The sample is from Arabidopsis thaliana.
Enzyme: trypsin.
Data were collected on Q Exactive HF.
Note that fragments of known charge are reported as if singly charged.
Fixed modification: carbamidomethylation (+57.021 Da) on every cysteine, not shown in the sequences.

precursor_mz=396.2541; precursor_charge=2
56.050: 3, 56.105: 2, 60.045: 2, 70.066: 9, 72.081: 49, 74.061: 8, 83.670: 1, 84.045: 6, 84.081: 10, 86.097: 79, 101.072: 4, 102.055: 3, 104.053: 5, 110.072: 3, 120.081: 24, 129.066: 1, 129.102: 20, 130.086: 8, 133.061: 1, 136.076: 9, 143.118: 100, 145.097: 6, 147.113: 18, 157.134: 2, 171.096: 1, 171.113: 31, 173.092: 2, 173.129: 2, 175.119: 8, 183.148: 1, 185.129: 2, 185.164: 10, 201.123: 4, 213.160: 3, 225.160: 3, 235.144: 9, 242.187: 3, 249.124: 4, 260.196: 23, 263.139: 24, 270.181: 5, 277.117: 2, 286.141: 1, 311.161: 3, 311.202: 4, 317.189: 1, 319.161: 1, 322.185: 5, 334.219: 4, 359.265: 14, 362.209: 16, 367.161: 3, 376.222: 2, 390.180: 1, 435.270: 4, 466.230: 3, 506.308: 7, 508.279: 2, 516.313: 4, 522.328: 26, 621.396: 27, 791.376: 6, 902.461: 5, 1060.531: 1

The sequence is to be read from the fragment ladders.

The precursor ion (m/z 396.2541, charge 2+) has a neutral mass of 790.494 Da.

The y series is read from the C-terminus and starts from water plus a proton (19.018):
y1 147.113: +128.095 = K
y2 260.196: +113.083 = L/I
y3 359.265: +99.069 = V
y4 522.328: +163.063 = Y
y5 621.396: +99.068 = V
Last y ion to whole peptide (MH+): 170.10 = a gap, perhaps A + V, or G + L/I

Take a proton (1.007) as the start and read the b series from the N-terminus:
b2 171.113: +170.106 = a gap, perhaps A + V, or G + L/I
b3 270.181: +99.068 = V

That gives [170.106 Da]VYVLK; these steps do not settle the rest. I and L are not distinguished.

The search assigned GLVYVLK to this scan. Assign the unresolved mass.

The gap of 170.106 is GL, calculated 170.106.
Its calculated mass is 790.495 Da, and the precursor gives 790.494.

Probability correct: 99%
Matched peaks: imm V (72.08), imm K-NH3 (84.08), imm L/I (86.10), y1-H2O (129.10), y1-NH3 (130.09), imm Y (136.08), a2 (143.12), y1 (147.11), b2 (171.11), int(LV-CO) (185.16), int(LV) (213.16), int(VY-CO) (235.14), a3 (242.19), y2 (260.20), int(VY) (263.14), b3 (270.18), y5^2+ (311.20), y3 (359.27), int(VYV) (362.21), int(LVY) (376.22), y4 (522.33), y5 (621.40)